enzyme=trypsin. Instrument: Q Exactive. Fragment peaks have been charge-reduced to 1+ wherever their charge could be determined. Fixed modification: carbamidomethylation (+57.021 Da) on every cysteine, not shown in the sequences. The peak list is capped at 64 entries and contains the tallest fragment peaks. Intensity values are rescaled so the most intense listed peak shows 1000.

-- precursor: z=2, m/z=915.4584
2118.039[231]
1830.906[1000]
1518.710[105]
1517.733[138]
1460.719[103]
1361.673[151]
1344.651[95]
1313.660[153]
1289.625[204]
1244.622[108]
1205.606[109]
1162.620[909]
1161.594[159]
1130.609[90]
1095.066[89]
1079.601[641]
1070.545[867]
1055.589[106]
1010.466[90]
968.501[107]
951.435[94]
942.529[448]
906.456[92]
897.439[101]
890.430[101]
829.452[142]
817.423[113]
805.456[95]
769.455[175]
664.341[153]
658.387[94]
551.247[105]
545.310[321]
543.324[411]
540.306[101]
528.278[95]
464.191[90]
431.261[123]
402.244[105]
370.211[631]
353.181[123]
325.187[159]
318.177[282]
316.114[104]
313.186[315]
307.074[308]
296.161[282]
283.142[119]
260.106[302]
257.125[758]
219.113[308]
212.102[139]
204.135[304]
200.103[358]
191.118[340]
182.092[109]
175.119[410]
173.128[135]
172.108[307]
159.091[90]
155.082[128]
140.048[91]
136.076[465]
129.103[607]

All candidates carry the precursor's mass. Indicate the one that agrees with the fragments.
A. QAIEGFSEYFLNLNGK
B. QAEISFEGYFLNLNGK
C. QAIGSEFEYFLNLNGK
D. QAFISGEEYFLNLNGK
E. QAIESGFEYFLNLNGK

(C)

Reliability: very strong, 99%
Peaks accounted for: 129.103 is y1-H2O+; 136.076 is immonium Y; 172.108 is a2+; 182.092 is b2-H2O+; 200.103 is b2+; 204.135 is y2+; 296.161 is b3-NH3+; 313.186 is b3+; 318.177 is y3+; 353.181 is b4-NH3+; 370.211 is b4+; 431.261 is y4+; 528.278 is y5-NH3+; 545.310 is y5+; 658.387 is y6+; 805.456 is y7+; 906.456 is p-H2O++; 968.501 is y8+; 1244.622 is y10+; 1460.719 is y12+; 1517.733 is y13+